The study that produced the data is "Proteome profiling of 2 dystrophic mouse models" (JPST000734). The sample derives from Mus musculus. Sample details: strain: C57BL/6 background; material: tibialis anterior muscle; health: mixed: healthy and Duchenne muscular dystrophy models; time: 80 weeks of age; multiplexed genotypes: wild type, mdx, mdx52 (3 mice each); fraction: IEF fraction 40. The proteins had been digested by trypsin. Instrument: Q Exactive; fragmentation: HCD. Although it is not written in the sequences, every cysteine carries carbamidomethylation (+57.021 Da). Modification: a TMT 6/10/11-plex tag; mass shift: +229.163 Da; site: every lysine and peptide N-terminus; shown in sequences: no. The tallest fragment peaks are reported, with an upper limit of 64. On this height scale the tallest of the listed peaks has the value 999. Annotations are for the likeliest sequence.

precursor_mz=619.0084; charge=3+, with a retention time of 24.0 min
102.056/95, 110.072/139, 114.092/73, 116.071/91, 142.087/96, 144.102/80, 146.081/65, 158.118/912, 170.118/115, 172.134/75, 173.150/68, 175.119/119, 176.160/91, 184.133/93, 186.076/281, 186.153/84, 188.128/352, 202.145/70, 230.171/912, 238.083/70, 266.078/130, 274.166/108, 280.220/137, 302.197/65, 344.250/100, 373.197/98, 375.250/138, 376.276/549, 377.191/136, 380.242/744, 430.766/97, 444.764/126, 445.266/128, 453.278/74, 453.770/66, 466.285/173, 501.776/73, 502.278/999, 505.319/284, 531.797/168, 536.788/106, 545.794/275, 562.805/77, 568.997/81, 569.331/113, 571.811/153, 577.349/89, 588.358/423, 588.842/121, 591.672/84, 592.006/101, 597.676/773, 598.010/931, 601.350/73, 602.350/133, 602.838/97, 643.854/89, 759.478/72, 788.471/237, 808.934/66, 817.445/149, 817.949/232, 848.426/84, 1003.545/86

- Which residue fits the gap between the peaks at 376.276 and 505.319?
  The difference is 129.043, which corresponds to glutamate (E), residue mass 129.043.

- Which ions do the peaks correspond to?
  - 376.276: y1 +K
- 505.319: y2 +E
- 759.478: b3 +KGD
- 380.242: b3^2+
- 444.764: b4^2+ +E
- 1003.545: b5 +D
- 502.278: b5^2+
- 545.794: b6^2+ +S
- 588.358: y3-64
- 788.471: y5-64
- 536.788: b6-18^2+
- 597.676: parent-64^3+
- 102.056: imm E
- 230.171: cleaved tag
- 445.266: b4^2+ 13C
- 598.010: parent-64^3+ 13C

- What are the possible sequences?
  KGDEDSLM(ox)EK
ID confidence: 0.99

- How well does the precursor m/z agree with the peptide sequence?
  The expected m/z is 619.0077, making the error +1.1 ppm.

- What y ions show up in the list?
  y1 and y2.

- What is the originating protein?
  Dynamin-binding protein (Dnmbp, Q6TXD4), residues 982 to 991.